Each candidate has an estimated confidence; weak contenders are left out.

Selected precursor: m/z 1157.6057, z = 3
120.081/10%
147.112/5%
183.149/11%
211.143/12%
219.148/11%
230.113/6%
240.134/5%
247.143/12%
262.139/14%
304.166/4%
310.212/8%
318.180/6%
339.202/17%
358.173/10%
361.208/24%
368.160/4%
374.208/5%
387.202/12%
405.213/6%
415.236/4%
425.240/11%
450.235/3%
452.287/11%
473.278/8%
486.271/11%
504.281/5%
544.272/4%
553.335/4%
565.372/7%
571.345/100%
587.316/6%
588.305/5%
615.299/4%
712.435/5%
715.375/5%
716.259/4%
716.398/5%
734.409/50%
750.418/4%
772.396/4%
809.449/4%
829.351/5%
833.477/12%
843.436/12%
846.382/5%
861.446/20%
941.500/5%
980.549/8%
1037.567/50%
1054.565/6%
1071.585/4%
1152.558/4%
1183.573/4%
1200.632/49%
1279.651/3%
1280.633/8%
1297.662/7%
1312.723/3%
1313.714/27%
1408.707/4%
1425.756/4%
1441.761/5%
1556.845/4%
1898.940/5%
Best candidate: FVASVTQQPIQLLFNDNNQLYGFVYPIVDK, probability 99%
Mods: none
Molecular formula: C163H244N38O46
Theoretical neutral mass: 3469.7922 Da
Precursor mass error: +0.9 ppm
Backbone bonds with an ion: 19 of 29
Ions assigned:
120.081/10% (immonium F)
147.112/5% (y1)
183.149/11% (int(PI-CO))
211.143/12% (int(PI))
219.148/11% (a2)
230.113/6% (int(TQ))
240.134/5% (?)
247.143/12% (b2)
262.139/14% (y2)
304.166/4% (int(GFV))
310.212/8% (int(PIV))
318.180/6% (b3)
339.202/17% (int(QPI))
358.173/10% (int(TQQ))
361.208/24% (y3)
368.160/4% (int(YGF))
374.208/5% (int(YPI))
387.202/12% (b4-H2O)
405.213/6% (b4)
415.236/4% (?)
425.240/11% (int(PIVD))
450.235/3% (?)
452.287/11% (int(PIQL))
473.278/8% (int(VYPI))
486.271/11% (b5-H2O)
504.281/5% (b5)
544.272/4% (?)
553.335/4% (y5-H2O)
565.372/7% (int(PIQLL))
571.345/100% (y5)
587.316/6% (b6-H2O)
588.305/5% (?)
615.299/4% (?)
712.435/5% (int(PIQLLF))
715.375/5% (b7-H2O)
716.259/4% (?)
716.398/5% (y6-H2O)
734.409/50% (y6)
750.418/4% (?)
772.396/4% (?)
809.449/4% (?)
829.351/5% (?)
833.477/12% (y7)
843.436/12% (b8-H2O)
846.382/5% (?)
861.446/20% (b8)
941.500/5% (?)
980.549/8% (y8)
1037.567/50% (y9)
1054.565/6% (b10-NH3)
1071.585/4% (b10)
1152.558/4% (?)
1183.573/4% (?)
1200.632/49% (y10)
1279.651/3% (?)
1280.633/8% (?)
1297.662/7% (?)
1312.723/3% (b12)
1313.714/27% (y11)
1408.707/4% (?)
1425.756/4% (?)
1441.761/5% (y12)
1556.845/4% (?)
1898.940/5% (y16)

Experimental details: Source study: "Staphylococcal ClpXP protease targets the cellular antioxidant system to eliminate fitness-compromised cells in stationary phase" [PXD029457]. Sample species: Staphylococcus aureus. Proteins were cut into peptides with trypsin. Mass spectrometer used: Orbitrap Fusion Lumos.